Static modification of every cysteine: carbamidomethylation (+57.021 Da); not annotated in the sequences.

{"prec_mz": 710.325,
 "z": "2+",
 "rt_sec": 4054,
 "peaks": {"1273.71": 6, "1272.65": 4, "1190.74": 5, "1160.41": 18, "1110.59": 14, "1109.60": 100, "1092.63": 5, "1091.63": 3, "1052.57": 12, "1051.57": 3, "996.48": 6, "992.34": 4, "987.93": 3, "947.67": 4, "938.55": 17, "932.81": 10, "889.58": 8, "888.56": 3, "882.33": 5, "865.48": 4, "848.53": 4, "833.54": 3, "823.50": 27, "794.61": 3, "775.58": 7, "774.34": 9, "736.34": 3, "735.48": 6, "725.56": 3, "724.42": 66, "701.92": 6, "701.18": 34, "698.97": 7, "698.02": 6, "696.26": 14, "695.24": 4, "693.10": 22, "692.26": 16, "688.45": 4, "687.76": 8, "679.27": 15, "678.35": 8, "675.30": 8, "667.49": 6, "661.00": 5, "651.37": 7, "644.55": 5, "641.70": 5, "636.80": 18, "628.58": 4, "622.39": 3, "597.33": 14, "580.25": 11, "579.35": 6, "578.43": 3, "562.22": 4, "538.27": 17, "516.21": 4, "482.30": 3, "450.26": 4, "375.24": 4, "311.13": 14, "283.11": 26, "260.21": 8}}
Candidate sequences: {"FYGNDVGEYDIK": "secure, 99%"}
Modified residues: none; Elemental formula: C65H90N14O22; Theoretical neutral mass: 1418.6354 Da; Explained intensity: 71%; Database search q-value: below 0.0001; Protein: Uncharacterized protein (NWMN_1271, A0A0H3KGA2); Location: 384-395; Taxon: Staphylococcus aureus; Order not fixed by the main ion series: none
Ion assignments: {"y(10)": 1109.60, "y(6)": 724.42, "precursor-H2O(2+)": 701.18, "y(7)": 823.50, "a(2)": 283.11, "y(11)(2+)": 636.80, "b(10)": 1160.41, "y(4)": 538.27, "y(8)": 938.55, "b(6)-NH3": 679.27, "b(2)": 311.13, "b(5)": 597.33, "y(10) 13C": 1110.59, "b(6)": 696.26, "y(9)": 1052.57, "b(5)-NH3": 580.25, "y(2)": 260.21, "b(6)-H2O": 678.35, "y(5)": 667.49, "b(7)-H2O": 735.48, "b(5)-H2O": 579.35, "b(11)": 1273.71, "y(10)-NH3": 1092.63, "b(8)": 882.33, "b(8)-NH3": 865.48, "y(11)": 1272.65, "y(3)": 375.24, "y(10)-H2O": 1091.63, "b(4)": 482.30, "y(6) 13C": 725.56}

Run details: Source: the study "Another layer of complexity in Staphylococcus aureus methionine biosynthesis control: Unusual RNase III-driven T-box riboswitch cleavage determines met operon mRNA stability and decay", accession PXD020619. The origin of the sample is Staphylococcus aureus subsp. aureus str. Newman. Sample details: strain: Newman; material: cells; medium: chemically defined medium without methionine; treatment: methionine addition after methionine deprivation; dose: 10 mM methionine; time: 240 min after methionine addition; method: Orbitrap Elite, label-free. Enzyme used for proteolysis: trypsin. Spectra were acquired by CID fragmentation. Fragment tolerance: 0.5 m/z.